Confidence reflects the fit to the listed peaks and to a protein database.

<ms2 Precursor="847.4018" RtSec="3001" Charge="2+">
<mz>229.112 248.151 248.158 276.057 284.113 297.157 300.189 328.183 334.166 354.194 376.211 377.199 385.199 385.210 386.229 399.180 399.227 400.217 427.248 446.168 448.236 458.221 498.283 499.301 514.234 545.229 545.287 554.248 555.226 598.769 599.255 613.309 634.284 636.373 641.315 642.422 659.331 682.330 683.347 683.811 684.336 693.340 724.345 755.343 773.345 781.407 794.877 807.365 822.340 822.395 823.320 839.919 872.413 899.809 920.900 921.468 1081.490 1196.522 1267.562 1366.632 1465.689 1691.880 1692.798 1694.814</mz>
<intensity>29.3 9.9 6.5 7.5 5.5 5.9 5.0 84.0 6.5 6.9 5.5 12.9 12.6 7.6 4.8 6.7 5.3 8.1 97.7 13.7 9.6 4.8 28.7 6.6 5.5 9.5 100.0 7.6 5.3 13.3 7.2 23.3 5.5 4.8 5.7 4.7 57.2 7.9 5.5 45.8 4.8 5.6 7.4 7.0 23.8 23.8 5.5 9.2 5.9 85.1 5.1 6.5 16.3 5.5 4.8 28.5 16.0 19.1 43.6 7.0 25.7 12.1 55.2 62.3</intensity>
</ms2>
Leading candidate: DLVVADC(cam)VYNPAETK
How sure: 99%
Modified residues: carbamidomethylation on C7
Chemical formula: C73H116N18O26S
Explained intensity: 69%
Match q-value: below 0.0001
Order taken from the database: D1-L2, T14-K15
Ions assigned:
ion	m/z
y2 +TK	248.158
y3 +E	377.199
y4 +A	448.236
y5 +P	545.287
y6 +N	659.331
y7 +Y	822.395
y8 +V	921.468
y9 +C(cam)	1081.490
y10 +D	1196.522
y10(2+)	598.769
y11 +A	1267.562
y11(2+)	634.284
y12 +V	1366.632
y12(2+)	683.811
y13 +V	1465.689
b2 +DL	229.112
b3 +V	328.183
b4 +V	427.248
b5 +A	498.283
b6 +D	613.309
b7 +C(cam)	773.345
b8 +V	872.413
y6-H2O	641.315
y13-H2O(2+)	724.345
b7-H2O	755.343
a3	300.189
internal VADC(cam)	446.168

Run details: Proteolysis: trypsin.